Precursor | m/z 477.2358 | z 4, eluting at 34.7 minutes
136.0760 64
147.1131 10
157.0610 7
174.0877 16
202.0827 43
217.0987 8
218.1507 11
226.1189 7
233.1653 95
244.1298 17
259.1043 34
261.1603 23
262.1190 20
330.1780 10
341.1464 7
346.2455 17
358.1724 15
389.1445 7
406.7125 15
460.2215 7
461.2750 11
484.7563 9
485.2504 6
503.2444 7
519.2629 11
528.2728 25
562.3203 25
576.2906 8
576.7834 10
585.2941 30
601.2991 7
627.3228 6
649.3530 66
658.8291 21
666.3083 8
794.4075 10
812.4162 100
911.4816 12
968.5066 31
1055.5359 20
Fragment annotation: y5 = 627.3228, b2-NH3 = 226.1189
Putative IDs:
1. NKRPDTFSGEFSDHIR, probability 60%
Neutral mass: 1904.914 Da
Another precursor seems to contribute: LFNSGVYSTDKAK, charge 3, m/z 477.25; its peaks: y1 = 147.1131, y2 = 218.1507, b2 = 261.1603, y3 = 346.2455, y4 = 461.2750, y5 = 562.3203, y6 = 649.3530, y7 = 812.4162, y8 = 911.4816, y9 = 968.5066, y10 = 1055.5359

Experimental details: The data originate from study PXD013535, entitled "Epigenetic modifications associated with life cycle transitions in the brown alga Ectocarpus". The sample was obtained from Ectocarpus siliculosus. Experimental condition: strain: Ec32; material: histones from isolated nuclei; extract: acid-extracted histones, SDS-PAGE gel band, protease digest. Protein cleavage by trypsin. Instrument and fragmentation method: Q Exactive HF-X, HCD.